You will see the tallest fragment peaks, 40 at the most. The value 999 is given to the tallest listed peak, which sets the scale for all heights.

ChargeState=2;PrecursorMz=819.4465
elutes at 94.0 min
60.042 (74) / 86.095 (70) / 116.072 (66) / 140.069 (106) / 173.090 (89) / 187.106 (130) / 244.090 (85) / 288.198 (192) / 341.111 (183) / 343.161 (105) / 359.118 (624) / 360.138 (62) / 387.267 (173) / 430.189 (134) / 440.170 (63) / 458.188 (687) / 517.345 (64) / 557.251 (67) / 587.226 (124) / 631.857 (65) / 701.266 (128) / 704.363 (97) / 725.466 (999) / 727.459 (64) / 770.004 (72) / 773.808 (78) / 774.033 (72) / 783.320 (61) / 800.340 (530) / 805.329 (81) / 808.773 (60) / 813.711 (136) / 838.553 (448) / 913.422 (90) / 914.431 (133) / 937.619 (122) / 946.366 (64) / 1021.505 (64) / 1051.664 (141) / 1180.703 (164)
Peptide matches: {"[+27.9949]-SQDVENVIPIQVLR": "leaning", "S[+27.9949]QDVENVIPIQVLR": "doubtful"}
Localization is not certain.
Peaks accounted for, taking the likeliest candidate: 288.198 is y2; 387.267 is y3; 725.466 is y6; 838.553 is y7; 937.619 is y8; 1051.664 is y9; 1180.703 is y10; 244.090 is b2; 359.118 is b3; 458.188 is b4; 587.226 is b5; 701.266 is b6; 800.340 is b7; 913.422 is b8; 341.111 is b3-H2O; 440.170 is b4-H2O; 783.320 is b7-NH3; 430.189 is a4; 343.161 is internal QDV; 86.095 is immonium L/I

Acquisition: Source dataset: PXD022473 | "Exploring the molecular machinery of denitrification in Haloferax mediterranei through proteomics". Organism of origin: Haloferax mediterranei ATCC 33500. Experimental condition: strain: R-4 (ATCC 33500); material: membrane fraction (detergent micelles); genotype: wild type; treatment: anaerobic with 50 mM nitrate (denitrifying); time: 6 days anaerobic incubation; medium: 20% salt water with 0.5% yeast extract; extract: Triton X-100 solubilised membrane proteins; method: reversed-phase peptide LC, positive ESI QTOF, Auto MS/MS. Digestion was done with trypsin. The experiment used CID for fragmentation.